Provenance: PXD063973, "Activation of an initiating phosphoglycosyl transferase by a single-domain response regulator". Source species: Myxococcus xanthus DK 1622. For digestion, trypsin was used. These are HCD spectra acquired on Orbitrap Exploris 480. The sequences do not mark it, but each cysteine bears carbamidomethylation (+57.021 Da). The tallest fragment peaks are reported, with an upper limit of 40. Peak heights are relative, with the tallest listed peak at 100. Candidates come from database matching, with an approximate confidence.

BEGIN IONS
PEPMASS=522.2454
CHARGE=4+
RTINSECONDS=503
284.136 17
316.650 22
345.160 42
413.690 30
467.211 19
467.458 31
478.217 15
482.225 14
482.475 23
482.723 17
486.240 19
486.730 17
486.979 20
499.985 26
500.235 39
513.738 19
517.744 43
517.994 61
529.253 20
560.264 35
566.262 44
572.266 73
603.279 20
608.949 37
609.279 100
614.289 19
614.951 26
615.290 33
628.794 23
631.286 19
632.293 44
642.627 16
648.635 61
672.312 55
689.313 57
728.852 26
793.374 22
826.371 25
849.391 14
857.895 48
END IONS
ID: AATQEELSHGHVHGPGGHAHG
Estimated confidence: very high
Alternative assignments: nothing close
Calculated monoisotopic mass: 2084.9525 Da
Precursor error: -0.0 ppm
Explained intensity: 68%
Cleavages seen: 13 of 20
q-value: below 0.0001
Taxon: Myxococcus xanthus
Observed mass: 2084.952 Da
Peak identities: y3 = 284.136; y7^2 = 316.650; y8^2 = 345.160; y9^2 = 413.690; y5 = 478.217; y15^3 = 486.240; y19^4 = 486.730; y19^4 M+1 = 486.979; int QEEL = 500.235; precursor-H2O^4 = 517.744; precursor-NH3^4 = 517.994; y16^3 = 529.253; y12^2 = 560.264; y17^3 = 572.266; y18^3 = 614.951; y18^3 M+1 = 615.290; y13^2 = 628.794; y7 = 632.293; y19^3 = 648.635; y14^2 = 672.312; y8 = 689.313; y15^2 = 728.852; y16^2 = 793.374; y9 = 826.371; y17^2 = 857.895